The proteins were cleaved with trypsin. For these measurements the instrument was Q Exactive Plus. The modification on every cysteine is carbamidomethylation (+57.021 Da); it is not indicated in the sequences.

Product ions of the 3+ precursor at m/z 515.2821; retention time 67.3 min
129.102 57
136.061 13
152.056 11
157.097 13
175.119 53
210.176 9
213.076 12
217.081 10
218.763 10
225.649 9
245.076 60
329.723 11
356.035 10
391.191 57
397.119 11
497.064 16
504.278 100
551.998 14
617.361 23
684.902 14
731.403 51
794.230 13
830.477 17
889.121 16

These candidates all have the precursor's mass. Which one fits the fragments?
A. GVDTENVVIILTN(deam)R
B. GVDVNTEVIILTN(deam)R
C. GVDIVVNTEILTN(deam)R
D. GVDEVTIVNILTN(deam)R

D.

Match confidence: 0.98
Ion assignments: 129.102 a2; 157.097 b2; 175.119 y1; 217.081 int TN(deam); 245.076 int DE; 391.191 y3; 504.278 y4; 617.361 y5; 731.403 y6; 830.477 y7